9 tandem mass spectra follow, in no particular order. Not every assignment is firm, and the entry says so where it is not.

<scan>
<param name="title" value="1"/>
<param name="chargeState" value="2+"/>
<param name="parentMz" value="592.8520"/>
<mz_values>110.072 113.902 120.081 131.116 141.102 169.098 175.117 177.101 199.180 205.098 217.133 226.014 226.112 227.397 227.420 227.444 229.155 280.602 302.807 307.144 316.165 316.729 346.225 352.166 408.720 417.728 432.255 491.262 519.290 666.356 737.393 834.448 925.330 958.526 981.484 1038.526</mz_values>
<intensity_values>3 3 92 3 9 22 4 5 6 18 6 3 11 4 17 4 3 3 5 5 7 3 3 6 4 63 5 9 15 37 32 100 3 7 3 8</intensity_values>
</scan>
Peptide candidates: no confident match

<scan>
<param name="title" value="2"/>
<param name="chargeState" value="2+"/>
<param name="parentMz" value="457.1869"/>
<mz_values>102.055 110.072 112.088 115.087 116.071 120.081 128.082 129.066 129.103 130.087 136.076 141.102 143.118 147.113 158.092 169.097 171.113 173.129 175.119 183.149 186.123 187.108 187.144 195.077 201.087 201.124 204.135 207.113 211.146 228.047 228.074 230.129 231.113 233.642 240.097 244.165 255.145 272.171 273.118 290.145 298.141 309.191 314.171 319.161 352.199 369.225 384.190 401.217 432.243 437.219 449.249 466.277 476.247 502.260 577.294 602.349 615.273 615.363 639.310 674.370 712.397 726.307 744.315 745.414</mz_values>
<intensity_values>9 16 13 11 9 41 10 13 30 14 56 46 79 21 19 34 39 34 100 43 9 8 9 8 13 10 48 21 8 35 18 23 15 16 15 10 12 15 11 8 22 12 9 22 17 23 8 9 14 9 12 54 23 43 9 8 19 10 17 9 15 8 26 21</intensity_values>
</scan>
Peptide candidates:
#1 QQC(+45.99)AFDR | very weak
Fragment assignments: 175.12 = y1, 120.08 = imm F, 158.09 = y1-NH3, 240.10 = b2-NH3, 112.09 = imm R-NH3, 273.12 = y2-NH3, 437.22 = y3, 290.15 = y2

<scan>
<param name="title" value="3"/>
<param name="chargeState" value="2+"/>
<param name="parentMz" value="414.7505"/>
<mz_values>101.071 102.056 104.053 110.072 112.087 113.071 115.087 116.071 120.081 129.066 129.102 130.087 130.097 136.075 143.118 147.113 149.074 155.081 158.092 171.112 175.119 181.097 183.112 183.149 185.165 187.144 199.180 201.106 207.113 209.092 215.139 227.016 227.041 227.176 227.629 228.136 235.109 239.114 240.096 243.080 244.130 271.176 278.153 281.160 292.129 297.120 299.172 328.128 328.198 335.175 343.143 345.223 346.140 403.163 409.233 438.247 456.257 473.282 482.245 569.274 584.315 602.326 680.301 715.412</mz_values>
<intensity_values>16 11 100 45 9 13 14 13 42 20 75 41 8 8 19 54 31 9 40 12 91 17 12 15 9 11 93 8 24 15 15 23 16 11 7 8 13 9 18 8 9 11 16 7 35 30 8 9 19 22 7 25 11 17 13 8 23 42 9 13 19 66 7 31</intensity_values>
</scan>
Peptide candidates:
#1 LLEQGIR | weak
#2 LLEQGLR | weak
These differ only by I and L, which have the same mass.
Fragment assignments, assuming the first: 199.18 = a2, 175.12 = y1, 602.33 = y5, 473.28 = y4, 158.09 = y1-NH3, 715.41 = y6, 345.22 = y3, 456.26 = y4-NH3, 328.20 = y3-NH3, 584.32 = y5-H2O, 101.07 = imm Q, 271.18 = y2-NH3, 102.06 = imm E, 227.18 = b2, 112.09 = imm R-NH3, 299.17 = int QGI

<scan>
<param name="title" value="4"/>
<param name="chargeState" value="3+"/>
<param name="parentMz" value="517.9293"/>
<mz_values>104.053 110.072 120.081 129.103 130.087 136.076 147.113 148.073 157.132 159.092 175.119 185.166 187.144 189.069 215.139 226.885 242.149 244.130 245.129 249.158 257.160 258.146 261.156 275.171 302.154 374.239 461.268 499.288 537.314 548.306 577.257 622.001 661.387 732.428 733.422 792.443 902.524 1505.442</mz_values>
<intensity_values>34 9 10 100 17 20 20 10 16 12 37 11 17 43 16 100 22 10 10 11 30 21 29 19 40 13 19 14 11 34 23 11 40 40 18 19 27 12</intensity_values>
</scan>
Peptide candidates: no peptide assigned

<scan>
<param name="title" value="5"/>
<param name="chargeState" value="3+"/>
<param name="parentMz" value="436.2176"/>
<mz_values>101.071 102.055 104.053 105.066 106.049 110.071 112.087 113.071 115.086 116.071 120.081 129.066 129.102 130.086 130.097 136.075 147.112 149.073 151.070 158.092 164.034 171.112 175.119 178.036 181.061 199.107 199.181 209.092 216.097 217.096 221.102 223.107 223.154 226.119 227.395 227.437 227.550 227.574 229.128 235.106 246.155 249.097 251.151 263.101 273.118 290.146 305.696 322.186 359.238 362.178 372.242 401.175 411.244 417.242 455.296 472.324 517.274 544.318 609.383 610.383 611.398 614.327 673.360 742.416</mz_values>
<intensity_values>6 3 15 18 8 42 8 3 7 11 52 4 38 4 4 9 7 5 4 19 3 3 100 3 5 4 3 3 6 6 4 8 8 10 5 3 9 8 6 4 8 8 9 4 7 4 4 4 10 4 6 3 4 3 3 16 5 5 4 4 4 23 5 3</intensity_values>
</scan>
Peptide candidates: unknown

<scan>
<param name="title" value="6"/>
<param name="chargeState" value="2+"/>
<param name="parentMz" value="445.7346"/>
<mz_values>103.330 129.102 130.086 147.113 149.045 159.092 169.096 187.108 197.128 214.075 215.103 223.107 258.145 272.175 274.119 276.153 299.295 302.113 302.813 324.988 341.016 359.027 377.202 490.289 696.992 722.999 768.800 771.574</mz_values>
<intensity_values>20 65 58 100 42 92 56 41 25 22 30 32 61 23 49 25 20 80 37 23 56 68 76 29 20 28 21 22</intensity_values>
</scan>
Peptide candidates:
#1 VDWLTEK | strong
Matched intensity: 58%
Fragment assignments: 147.11 = y1, 159.09 = imm W, 302.11 = int DW, 377.20 = y3, 129.10 = y1-H2O, 258.15 = y2-H2O, 130.09 = y1-NH3, 274.12 = int DW-CO, 187.11 = a2, 215.10 = b2, 490.29 = y4, 276.15 = y2

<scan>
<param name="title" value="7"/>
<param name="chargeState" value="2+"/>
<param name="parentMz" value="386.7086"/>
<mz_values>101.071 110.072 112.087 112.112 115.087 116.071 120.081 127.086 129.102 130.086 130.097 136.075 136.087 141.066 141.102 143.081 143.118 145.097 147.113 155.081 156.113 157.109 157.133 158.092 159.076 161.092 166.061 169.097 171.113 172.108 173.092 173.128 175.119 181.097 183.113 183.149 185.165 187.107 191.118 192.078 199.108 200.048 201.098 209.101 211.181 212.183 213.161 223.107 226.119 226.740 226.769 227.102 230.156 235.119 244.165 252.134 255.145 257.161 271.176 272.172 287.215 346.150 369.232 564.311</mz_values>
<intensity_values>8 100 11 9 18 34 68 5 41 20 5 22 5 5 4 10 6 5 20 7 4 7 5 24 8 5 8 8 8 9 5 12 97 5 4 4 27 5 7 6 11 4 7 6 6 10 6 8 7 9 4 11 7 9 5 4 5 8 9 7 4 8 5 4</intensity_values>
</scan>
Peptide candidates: no peptide assigned

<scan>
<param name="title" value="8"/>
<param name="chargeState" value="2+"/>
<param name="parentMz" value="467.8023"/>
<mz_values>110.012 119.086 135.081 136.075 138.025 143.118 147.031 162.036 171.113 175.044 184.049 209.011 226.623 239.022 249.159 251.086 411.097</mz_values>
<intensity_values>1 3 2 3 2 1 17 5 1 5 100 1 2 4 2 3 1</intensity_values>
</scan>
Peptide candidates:
#1 YILATLLK | very weak
Fragment assignments: 136.08 = imm Y, 249.16 = a2

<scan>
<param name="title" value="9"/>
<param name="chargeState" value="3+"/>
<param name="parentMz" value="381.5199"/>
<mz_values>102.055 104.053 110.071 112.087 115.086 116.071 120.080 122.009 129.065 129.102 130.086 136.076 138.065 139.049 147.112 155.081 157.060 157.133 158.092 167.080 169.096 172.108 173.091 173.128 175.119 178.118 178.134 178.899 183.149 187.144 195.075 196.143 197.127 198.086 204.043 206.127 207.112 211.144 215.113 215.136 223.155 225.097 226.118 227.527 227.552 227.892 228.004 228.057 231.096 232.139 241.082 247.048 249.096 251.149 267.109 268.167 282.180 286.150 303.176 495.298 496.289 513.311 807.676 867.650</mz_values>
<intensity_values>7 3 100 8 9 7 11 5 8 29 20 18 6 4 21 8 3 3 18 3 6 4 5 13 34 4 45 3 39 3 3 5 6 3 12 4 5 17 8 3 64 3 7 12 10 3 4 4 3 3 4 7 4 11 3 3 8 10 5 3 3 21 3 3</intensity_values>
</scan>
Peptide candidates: no reliable match

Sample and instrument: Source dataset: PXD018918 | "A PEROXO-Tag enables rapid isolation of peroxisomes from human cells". organism=Homo sapiens. Digestion: trypsin. Run on Q Exactive HF-X.